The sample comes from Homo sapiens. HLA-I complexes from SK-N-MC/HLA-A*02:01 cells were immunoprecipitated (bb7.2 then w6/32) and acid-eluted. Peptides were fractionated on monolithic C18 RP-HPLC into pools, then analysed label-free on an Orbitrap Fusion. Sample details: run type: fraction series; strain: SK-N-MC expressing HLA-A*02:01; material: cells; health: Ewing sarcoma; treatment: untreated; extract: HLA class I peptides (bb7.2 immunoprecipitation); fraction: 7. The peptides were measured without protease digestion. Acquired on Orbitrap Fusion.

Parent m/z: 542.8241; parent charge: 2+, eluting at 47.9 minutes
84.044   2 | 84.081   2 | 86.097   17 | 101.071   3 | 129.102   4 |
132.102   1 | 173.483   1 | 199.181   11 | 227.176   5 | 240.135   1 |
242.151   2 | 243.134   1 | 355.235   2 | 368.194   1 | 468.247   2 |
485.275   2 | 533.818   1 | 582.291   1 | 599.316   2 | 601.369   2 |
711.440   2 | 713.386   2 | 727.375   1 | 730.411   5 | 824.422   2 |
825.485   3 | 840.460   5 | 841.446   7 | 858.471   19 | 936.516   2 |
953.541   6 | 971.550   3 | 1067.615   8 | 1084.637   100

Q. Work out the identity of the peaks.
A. 132.102 (y1 +L), 601.369 (y5), 730.411 (y6 +E), 858.471 (y7 +Q), 971.550 (y8 +L), 227.176 (b2 +LL), 355.235 (b3 +Q), 711.440 (b6 +EKV), 825.485 (b7 +N), 953.541 (b8 +Q), 242.151 (y2-H2O), 243.134 (y2-NH3), 713.386 (y6-NH3), 840.460 (y7-H2O), 841.446 (y7-NH3), 936.516 (b8-NH3), 199.181 (a2), 533.818 (prec-H2O++), 1084.637 (prec), 485.275 (int(QEKV)), 84.044 (immonium E-H2O), 84.081 (immonium K-NH3), 86.097 (immonium L/I), 101.071 (immonium Q)

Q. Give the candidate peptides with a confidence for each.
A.
1. LLQEKVNQL: 99%

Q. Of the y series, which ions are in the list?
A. y1, y5, y6, y7 and y8.

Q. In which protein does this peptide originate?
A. Ninein (NIN, Q8N4C6), residues 2053 to 2061.